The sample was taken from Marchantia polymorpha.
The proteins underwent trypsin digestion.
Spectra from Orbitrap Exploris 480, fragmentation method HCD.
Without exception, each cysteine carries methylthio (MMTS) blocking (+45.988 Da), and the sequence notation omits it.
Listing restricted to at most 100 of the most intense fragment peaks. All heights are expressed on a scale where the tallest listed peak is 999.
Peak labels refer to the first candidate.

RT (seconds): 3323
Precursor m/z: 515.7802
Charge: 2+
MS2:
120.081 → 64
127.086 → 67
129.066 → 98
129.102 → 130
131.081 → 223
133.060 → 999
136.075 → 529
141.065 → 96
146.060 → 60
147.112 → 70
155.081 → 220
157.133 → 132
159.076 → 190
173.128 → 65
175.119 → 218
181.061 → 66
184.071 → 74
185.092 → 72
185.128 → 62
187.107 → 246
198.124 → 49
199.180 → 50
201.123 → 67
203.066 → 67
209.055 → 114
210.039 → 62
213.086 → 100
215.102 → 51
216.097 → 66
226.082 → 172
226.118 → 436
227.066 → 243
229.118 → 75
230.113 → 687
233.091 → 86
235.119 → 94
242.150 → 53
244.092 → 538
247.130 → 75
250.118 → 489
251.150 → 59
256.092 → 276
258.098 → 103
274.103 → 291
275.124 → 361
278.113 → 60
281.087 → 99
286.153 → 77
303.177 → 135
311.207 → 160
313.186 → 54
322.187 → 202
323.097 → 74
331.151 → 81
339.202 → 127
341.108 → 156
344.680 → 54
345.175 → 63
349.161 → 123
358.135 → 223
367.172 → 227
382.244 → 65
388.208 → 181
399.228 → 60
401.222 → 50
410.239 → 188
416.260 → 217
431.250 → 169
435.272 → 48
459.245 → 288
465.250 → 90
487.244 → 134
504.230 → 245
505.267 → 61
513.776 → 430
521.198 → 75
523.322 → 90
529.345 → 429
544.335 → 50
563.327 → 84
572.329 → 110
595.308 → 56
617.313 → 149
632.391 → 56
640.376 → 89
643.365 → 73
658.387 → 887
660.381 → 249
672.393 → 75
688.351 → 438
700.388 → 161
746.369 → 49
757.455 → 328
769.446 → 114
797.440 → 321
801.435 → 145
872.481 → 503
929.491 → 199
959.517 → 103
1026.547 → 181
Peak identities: 175.119 = y_1; 303.177 = y_2; 416.260 = y_3; 529.345 = y_4; 658.387 = y_5; 757.455 = y_6; 872.481 = y_7; 959.517 = y_8; 159.076 = b_2; 274.103 = b_3; 286.153 = y_2-NH3; 640.376 = y_5-H2O; 141.065 = b_2-H2O; 256.092 = b_3-H2O; 131.081 = a_2
Interpretation: ASDVELLQR
Confidence: 99%
Modifications: none
Intensity explained: 23%
Cleavages seen: 8 of 8
Observed mass: 1029.546 Da
Residues whose order the peaks leave open: none